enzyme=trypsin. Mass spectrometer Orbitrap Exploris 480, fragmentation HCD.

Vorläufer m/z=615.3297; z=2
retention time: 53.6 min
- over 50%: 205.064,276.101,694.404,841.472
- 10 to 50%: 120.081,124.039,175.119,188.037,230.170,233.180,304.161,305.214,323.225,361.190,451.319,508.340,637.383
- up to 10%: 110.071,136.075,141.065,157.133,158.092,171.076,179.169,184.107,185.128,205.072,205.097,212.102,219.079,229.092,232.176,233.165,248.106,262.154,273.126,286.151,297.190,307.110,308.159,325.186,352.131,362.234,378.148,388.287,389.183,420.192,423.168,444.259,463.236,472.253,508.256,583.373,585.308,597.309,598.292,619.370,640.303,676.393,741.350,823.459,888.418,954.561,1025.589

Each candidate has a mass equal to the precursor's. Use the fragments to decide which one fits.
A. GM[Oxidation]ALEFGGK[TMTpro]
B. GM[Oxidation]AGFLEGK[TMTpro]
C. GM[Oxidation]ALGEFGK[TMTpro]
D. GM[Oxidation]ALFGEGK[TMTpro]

Result: D, GM[Oxidation]ALFGEGK[TMTpro]. The matched b and y ions number 8 for A, 7 for B, 8 for C and 10 for D.

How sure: confident
Fragment ions: {"y1+": 451.319, "y2+": 508.340, "y3+": 637.383, "y4+": 694.404, "y5+": 841.472, "y6+": 954.561, "y7+": 1025.589, "b2+": 205.064, "b3+": 276.101, "b4+": 389.183, "y3-H2O+": 619.370, "y4-H2O+": 676.393, "y5-H2O+": 823.459, "b2-CH4SO+": 141.065, "b3-CH4SO+": 212.102, "b4-CH4SO+": 325.186, "b5-CH4SO+": 472.253, "a3+": 248.106, "a4+": 361.190, "int. AL-CO": 157.133, "int. AL": 185.128, "int. FG": 205.097, "int. M[Oxidation]A": 219.079, "F immonium": 120.081, "tag ion": 305.214}